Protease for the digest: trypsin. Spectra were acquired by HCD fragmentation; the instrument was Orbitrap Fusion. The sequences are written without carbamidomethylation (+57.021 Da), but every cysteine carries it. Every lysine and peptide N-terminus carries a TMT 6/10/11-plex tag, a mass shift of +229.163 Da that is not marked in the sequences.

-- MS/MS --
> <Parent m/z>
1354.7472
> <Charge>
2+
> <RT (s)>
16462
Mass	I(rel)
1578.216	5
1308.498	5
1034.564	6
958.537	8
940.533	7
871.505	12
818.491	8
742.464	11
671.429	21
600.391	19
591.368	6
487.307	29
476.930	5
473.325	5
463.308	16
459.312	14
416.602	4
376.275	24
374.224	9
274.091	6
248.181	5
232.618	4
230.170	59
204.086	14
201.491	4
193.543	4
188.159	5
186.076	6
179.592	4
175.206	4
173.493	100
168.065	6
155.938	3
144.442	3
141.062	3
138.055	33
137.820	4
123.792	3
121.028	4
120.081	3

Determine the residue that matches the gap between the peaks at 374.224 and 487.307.
Taking the difference yields 113.083, in agreement with leucine or isoleucine (L/I), residue mass 113.084.

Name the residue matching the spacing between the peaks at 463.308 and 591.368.
For a gap of 128.060, the match is glutamine (Q), with residue mass 128.059.

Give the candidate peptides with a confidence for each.
SGILAAESIFNQLTSENLQSK, probability 99%

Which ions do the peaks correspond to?
immonium F (120.081) | cleaved tag (230.170) | b(2) (374.224) | y(1) (376.275) | a(3) (459.312) | y(2) (463.308) | b(3) (487.307) | y(3) (591.368) | b(4) (600.391) | b(5) (671.429) | b(6) (742.464) | y(5) (818.491) | b(7) (871.505) | b(8)-H2O (940.533) | b(8) (958.537) | y(7) (1034.564)

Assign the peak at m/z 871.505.
m/z 871.505 is b(7): the first 7 residues (SGILAAE), charge 1+.